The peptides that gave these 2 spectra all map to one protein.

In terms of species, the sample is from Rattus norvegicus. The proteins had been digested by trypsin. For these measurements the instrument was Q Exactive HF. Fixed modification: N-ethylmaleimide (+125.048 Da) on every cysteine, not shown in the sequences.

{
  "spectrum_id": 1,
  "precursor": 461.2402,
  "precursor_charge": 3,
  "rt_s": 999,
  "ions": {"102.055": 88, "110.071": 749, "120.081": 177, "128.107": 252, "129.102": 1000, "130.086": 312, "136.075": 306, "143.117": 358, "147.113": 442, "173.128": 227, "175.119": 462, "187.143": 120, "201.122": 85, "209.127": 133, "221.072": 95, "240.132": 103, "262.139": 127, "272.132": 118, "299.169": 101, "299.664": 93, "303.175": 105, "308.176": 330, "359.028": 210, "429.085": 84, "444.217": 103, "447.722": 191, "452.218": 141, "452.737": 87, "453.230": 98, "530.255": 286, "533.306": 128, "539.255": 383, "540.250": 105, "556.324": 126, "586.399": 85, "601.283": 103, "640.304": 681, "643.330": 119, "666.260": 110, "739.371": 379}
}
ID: GEKNTIVTSYNR
Conf.: 99%
Fragment annotation: E immonium at 102.055, Y immonium at 136.075, y1+ at 175.119, y2-NH3+ at 272.132, b5+ at 530.255, y4+ at 539.255, y5+ at 640.304, y6+ at 739.371

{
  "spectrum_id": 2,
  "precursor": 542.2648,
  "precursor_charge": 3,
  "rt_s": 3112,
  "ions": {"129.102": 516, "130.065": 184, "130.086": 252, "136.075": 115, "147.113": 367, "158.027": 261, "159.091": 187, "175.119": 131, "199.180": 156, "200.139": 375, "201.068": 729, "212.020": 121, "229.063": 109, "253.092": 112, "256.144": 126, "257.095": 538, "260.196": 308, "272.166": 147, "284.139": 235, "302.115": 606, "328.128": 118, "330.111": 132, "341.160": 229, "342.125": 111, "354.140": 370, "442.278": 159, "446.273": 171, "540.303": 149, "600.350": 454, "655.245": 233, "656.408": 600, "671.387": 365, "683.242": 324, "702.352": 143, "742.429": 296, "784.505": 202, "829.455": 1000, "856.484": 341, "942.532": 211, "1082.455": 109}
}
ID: CTTDHISAAGPWLK
Conf.: 99%
Fragment annotation: y1-H2O+ at 129.102, y1-NH3+ at 130.086, y1+ at 147.113, W immonium at 159.091, a1+ at 201.068, int(DH) at 253.092, int(PW-CO) at 256.144, y2+ at 260.196, y4++ at 272.166, int(PW) at 284.139, a2+ at 302.115, b2+ at 330.111, int(GPW) at 341.160, b5++ at 342.125, int(TDH) at 354.140, y3+ at 446.273, y10++ at 540.303, y5+ at 600.350, a5+ at 655.245, y6+ at 671.387, b5+ at 683.242, y7+ at 742.429, y8+ at 829.455, y9+ at 942.532, b10+ at 1082.455

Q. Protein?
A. Aconitate hydratase, mitochondrial (Aco2, Q9ER34).

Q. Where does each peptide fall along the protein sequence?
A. GEKNTIVTSYNR (463-474), CTTDHISAAGPWLK (592-605).

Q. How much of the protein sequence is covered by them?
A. Coverage: 26 of 780 residues, 3%.